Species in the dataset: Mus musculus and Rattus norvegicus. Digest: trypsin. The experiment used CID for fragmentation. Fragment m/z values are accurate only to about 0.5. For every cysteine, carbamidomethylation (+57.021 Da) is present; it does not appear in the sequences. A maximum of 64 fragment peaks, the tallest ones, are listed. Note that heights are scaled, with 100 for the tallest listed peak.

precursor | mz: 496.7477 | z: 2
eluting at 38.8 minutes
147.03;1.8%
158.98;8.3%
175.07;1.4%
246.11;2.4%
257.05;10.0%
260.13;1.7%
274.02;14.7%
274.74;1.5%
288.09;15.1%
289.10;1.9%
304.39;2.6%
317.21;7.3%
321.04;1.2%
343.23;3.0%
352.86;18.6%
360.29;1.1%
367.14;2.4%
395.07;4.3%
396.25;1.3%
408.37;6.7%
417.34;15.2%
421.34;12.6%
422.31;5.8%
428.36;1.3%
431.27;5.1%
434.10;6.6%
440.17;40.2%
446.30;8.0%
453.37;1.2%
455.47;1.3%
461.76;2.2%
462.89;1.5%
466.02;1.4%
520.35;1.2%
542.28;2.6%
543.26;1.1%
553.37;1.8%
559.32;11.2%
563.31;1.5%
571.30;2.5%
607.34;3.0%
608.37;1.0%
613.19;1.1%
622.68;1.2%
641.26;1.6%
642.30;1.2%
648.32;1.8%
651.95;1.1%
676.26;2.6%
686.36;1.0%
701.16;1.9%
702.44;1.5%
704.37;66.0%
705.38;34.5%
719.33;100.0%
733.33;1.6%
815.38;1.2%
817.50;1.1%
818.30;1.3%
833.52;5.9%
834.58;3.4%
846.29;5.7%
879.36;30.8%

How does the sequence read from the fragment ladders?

A precursor at m/z 496.7477 with charge 2+ means a neutral mass of 991.481 Da.

y ions: C-terminus first, starting mass water plus a proton (19.018):
y 317.21: +298.19 = an open gap
y 446.30: +129.09 = E
y 559.32: +113.02 = L/I
y 719.33: +160.01 = C(+57.02)
y 879.36: +160.03 = C(+57.02)
Gap from the last y ion to MH+: 113.13 = L/I

The b series goes from the N-terminus, and its starting value is a proton (1.007):
b2 274.02: +273.01 = possibly C(+57.02) + L/I, or S + W
b3 434.10: +160.08 = C(+57.02)
b5 676.26: +242.16 = possibly E + L/I, or K/Q + N
b7 846.29: +170.03 = possibly A + V, or G + L/I
From the final b ion to the full peptide (MH+, water subtracted): 128.19 = K/Q

That gives LCCLE<170.03>(K/Q); these steps do not settle the rest. Mass does not tell L from I, so L stands for either.

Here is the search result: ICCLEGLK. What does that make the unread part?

170.03 Da is GL, whose residues add up to 170.106.
The whole peptide comes to 991.483 Da, against 991.481 measured.

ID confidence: near certain
Explained peaks: 246.11 a2; 257.05 b2-17; 274.02 b2; 317.21 y3; 431.27 y7-18(2+); 434.10 b3; 440.17 y7(2+); 446.30 y4; 542.28 y5-17; 543.26 y5-17 13C; 559.32 y5; 676.26 b5; 719.33 y6; 846.29 b7; 879.36 y7